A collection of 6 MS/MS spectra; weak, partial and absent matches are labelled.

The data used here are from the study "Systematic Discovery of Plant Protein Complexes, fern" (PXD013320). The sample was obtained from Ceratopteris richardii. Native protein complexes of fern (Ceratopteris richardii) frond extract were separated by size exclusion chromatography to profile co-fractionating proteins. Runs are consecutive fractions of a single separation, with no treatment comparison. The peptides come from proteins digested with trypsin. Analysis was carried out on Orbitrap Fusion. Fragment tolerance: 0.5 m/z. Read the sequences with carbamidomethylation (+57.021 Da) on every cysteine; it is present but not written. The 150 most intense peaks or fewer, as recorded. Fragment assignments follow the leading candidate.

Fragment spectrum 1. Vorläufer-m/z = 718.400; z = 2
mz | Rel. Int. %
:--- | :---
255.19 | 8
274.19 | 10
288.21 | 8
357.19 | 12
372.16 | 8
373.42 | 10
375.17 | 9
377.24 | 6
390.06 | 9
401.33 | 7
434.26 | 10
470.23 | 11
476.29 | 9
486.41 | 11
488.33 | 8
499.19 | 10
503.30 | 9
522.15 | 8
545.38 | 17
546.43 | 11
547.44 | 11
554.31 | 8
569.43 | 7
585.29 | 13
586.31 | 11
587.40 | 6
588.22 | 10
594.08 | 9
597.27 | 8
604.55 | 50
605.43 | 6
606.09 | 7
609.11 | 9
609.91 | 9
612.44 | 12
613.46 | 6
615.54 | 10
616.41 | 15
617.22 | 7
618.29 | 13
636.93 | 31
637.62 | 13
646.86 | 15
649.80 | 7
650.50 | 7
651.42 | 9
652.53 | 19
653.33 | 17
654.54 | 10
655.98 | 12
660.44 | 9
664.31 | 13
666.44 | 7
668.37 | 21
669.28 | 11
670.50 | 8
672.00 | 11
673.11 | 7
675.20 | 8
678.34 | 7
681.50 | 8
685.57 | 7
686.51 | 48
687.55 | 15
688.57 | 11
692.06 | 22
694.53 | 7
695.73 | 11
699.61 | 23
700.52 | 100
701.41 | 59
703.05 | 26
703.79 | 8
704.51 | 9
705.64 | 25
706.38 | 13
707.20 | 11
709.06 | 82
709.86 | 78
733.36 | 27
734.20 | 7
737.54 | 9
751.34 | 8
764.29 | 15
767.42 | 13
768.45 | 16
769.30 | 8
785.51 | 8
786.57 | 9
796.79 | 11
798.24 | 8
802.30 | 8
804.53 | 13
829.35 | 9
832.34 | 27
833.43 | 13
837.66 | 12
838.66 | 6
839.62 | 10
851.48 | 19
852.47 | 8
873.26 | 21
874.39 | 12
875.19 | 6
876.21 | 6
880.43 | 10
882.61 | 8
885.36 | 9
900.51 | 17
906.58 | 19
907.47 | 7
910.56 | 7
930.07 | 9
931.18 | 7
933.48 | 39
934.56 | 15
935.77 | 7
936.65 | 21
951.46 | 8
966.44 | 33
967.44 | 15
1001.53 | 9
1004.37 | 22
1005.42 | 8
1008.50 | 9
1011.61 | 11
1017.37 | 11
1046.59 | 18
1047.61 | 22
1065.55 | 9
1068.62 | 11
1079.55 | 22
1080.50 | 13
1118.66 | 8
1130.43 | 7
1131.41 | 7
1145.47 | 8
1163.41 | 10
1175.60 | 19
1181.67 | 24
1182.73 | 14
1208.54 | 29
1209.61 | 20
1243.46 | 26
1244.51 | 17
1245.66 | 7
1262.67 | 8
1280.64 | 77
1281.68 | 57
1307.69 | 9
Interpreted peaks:
- 255.19: y2
- 554.31: y5
- 668.37: y6
- 767.42: y7
- 880.43: y8
- 1008.50: y9
- 569.43: y10^2+
- 1307.69: y12
- 768.45: b7
- 882.61: b8
- 1011.61: b9
- 1068.62: b10
- 1181.67: b11
- 1280.64: b12
- 751.34: b7-NH3
- 1262.67: b12-H2O
- 651.42: b6-H2O or y6-NH3
- 709.06: parent-H2O^2+
- 769.30: b7 isotope
- 1182.73: b11 isotope
- 1281.68: b12 isotope
Putative IDs:
  KGLEQLVNEGLVH 90%
Molecular formula: C63H106N18O20; Residues whose order the peaks leave open: G2-L3

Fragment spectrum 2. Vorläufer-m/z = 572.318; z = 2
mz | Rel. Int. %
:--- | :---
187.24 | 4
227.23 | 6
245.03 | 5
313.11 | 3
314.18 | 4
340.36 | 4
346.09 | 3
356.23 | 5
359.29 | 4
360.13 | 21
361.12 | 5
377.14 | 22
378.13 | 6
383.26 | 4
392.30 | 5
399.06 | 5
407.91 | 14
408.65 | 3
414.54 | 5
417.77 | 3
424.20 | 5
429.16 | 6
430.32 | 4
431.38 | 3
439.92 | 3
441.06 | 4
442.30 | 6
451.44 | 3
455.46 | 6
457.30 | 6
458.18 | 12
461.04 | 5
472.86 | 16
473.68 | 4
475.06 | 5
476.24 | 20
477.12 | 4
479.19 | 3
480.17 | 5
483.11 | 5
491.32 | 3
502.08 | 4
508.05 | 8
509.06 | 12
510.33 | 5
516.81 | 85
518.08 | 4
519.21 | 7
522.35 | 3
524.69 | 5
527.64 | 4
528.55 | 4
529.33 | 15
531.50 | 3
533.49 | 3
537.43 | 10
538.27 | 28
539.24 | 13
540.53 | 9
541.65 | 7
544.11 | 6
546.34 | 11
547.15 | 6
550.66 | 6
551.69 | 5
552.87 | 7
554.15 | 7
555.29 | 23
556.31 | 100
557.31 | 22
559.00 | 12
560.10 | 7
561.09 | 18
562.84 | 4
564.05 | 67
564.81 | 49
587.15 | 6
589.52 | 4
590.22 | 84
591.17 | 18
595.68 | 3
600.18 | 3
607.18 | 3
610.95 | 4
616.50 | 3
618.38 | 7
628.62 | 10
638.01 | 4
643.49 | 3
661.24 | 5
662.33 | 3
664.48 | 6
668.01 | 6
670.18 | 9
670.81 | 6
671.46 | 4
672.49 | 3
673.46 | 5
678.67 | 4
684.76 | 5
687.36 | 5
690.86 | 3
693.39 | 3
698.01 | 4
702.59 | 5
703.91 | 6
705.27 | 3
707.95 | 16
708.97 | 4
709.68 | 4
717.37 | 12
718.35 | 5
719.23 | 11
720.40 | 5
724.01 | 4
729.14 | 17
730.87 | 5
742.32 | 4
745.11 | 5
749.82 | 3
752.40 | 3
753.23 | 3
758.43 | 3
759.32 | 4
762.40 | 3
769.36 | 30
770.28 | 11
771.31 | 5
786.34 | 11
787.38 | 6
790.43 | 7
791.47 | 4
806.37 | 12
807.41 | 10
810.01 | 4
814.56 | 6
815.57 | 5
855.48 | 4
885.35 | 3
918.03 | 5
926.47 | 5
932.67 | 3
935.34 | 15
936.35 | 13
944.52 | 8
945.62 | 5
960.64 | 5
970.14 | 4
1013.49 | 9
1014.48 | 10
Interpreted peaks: none
Putative IDs: unidentified

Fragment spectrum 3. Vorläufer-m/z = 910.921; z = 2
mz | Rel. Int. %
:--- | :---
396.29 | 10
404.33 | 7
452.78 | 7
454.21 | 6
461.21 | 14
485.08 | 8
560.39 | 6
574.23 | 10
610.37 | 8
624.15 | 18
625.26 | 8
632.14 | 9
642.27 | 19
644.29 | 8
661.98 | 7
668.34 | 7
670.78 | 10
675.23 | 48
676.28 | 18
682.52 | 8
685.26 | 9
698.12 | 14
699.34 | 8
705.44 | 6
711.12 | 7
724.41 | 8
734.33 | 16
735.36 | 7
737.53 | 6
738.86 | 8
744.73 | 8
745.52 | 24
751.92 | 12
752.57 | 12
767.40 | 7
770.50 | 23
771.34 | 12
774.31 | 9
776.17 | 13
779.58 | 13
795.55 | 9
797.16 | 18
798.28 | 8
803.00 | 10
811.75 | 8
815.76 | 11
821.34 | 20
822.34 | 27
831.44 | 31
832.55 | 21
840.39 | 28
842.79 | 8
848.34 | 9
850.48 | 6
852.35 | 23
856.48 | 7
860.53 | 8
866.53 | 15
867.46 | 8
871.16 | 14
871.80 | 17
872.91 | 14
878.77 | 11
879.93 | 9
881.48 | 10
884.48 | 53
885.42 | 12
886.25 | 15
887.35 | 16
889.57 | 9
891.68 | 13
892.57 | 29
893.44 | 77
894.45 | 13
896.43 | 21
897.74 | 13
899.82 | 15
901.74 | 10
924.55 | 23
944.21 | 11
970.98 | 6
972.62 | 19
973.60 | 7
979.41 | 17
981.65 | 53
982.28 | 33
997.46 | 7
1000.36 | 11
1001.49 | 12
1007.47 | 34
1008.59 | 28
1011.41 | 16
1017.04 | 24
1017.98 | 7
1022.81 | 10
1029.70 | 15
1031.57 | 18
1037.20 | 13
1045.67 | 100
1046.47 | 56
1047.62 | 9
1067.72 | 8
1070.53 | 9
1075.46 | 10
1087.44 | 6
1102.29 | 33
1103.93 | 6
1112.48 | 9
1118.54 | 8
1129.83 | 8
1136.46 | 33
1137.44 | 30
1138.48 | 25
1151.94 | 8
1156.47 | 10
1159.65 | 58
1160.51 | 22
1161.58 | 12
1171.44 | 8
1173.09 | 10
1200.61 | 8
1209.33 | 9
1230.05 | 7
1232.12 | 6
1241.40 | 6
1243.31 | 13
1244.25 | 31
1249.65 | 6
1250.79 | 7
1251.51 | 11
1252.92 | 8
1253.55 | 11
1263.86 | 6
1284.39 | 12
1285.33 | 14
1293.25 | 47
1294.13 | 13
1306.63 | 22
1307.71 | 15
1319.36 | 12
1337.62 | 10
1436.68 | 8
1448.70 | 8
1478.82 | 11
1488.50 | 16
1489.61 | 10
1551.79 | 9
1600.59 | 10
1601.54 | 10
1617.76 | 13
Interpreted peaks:
- 404.33: y4
- 461.21: y5
- 574.23: y6
- 734.33: y7
- 821.34: y8
- 1007.47: y10
- 1136.46: y11
- 1249.65: y12
- 1306.63: y13
- 685.26: b7
- 1000.36: b10
- 1087.44: b11
- 1617.76: b16
- 1118.54: y11-H2O
- 668.34: b7-NH3
- 896.43: b9-NH3
- 1070.53: b11-NH3
- 1600.59: b16-NH3
- 735.36: y7 isotope
- 1008.59: y10 isotope
- 1137.44: y11 isotope
- 1307.71: y13 isotope
- 1601.54: b16-NH3 isotope
Putative IDs:
  GNVDEGLEVSSCLGAEGK 90%
Molecular formula: C73H121N21O31S; Residues whose order the peaks leave open: G1-E5, V9-S10, A15-E16, G17-K18

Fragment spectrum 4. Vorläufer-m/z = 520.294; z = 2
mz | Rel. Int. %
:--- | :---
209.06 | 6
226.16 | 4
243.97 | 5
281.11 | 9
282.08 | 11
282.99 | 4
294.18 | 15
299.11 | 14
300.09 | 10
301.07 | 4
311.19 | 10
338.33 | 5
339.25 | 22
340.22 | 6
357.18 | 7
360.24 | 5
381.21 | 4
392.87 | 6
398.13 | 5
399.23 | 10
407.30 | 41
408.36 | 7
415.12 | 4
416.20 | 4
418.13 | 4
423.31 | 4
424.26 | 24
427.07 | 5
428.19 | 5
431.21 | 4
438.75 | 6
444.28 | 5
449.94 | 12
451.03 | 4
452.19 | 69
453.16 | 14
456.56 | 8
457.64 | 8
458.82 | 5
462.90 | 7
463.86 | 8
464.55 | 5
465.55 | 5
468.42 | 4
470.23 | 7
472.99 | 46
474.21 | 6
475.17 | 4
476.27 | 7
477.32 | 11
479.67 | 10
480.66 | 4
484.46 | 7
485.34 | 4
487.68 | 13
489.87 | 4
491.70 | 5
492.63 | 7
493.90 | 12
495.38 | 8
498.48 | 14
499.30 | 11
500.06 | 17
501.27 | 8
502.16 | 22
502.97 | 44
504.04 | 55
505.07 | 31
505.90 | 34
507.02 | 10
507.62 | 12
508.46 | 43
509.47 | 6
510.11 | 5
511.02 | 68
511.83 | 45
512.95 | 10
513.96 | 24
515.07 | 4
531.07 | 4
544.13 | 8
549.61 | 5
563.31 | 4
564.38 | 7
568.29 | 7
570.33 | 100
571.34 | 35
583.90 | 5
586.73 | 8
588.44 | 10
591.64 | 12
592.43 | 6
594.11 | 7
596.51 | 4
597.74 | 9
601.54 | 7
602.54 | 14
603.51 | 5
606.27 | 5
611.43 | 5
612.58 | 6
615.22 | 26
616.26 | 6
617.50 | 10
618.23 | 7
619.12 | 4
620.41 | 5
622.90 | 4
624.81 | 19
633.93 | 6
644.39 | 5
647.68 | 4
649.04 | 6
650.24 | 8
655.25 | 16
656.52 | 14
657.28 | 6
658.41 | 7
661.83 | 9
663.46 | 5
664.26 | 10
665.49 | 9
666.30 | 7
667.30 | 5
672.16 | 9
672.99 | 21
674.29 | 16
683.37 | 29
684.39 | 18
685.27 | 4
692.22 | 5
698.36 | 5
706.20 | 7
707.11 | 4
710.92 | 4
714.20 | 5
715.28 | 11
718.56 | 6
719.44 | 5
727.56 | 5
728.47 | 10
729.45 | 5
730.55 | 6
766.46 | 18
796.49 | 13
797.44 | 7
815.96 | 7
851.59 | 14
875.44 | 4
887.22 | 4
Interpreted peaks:
- 294.18: y2
- 407.30: y3
- 570.33: y4
- 683.37: y5
- 796.49: y6
- 357.18: b3
- 470.23: b4
- 226.16: b2-H2O
- 339.25: b3-H2O
- 452.19: b4-H2O
- 615.22: b5-H2O
- 728.47: b6-H2O
- 875.44: b7-H2O
- 511.02: parent-H2O^2+
- 408.36: y3 isotope
- 453.16: b4-H2O isotope
- 571.34: y4 isotope
- 797.44: y6 isotope
Putative IDs:
  ENIIYLFK 80%

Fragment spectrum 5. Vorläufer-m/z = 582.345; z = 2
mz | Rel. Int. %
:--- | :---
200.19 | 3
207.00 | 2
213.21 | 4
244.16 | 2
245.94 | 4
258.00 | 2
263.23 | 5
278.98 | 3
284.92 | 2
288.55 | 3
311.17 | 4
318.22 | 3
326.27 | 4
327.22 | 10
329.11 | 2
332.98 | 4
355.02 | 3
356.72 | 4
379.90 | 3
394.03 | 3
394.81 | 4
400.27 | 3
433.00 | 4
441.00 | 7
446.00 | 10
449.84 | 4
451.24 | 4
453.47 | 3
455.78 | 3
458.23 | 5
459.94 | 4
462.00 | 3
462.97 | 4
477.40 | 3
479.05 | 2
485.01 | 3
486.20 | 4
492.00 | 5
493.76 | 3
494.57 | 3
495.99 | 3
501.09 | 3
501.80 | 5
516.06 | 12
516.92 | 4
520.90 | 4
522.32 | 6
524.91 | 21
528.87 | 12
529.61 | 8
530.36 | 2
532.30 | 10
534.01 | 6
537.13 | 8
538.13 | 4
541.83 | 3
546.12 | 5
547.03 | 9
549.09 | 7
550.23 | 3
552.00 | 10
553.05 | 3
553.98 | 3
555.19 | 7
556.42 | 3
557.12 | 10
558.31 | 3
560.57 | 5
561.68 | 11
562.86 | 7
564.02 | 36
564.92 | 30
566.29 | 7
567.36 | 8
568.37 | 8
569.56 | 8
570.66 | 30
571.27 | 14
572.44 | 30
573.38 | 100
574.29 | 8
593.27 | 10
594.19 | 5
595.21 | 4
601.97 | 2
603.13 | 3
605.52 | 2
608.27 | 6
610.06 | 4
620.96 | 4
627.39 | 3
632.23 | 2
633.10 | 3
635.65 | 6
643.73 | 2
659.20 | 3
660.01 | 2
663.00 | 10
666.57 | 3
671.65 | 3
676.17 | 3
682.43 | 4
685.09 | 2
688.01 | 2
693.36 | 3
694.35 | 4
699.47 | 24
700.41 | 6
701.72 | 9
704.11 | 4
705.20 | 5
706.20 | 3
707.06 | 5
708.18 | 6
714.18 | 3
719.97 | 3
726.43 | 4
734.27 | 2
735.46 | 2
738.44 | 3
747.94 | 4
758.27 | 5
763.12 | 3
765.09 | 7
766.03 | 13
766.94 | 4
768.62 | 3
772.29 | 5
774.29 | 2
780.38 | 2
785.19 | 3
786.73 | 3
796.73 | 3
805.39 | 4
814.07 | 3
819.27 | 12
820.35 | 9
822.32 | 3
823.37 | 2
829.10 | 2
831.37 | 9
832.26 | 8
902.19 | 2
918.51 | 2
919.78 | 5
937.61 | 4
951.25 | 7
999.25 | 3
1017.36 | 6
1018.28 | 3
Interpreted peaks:
- 593.27: y4
- 819.27: y6
- 918.51: y7
- 245.94: b3
- 458.23: b5
- 571.27: b6
- 831.37: b8
- 573.38: parent-H2O^2+
- 594.19: y4 isotope
Putative IDs:
  SGTVLLFLWK 65%

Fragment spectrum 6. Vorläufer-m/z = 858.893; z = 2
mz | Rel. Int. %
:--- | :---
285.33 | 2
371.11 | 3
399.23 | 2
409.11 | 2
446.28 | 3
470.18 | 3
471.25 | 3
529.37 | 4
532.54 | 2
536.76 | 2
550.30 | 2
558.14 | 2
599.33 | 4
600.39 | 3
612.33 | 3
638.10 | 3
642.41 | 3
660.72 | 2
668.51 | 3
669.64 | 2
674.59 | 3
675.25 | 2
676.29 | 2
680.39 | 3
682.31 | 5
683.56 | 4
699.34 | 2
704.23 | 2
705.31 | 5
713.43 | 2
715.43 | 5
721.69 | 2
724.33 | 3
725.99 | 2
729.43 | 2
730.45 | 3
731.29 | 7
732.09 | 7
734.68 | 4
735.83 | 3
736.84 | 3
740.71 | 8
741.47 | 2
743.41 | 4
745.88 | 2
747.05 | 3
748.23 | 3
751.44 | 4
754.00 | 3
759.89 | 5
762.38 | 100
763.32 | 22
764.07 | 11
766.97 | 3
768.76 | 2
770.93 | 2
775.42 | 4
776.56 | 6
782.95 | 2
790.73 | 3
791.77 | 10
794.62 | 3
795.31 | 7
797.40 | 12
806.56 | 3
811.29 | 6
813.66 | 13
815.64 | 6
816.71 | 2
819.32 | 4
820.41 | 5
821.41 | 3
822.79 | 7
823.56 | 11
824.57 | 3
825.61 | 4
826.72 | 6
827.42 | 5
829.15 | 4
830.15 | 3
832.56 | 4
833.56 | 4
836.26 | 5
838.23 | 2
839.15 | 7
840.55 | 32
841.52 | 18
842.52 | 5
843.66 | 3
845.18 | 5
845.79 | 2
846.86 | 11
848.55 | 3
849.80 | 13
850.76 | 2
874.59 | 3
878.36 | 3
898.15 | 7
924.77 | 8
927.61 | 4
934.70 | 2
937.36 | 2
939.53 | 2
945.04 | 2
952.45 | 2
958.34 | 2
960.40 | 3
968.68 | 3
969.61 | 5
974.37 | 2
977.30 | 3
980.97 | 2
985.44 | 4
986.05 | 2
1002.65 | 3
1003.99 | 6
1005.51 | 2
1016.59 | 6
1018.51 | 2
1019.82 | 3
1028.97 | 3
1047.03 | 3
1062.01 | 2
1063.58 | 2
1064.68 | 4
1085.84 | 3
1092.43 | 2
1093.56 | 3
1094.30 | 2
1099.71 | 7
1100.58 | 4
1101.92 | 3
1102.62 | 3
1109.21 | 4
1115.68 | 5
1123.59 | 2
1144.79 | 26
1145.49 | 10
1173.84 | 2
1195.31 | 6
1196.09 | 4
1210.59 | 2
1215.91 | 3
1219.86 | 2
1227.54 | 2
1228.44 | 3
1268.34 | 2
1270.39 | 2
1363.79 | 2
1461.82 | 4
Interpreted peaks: none
Putative IDs: unidentified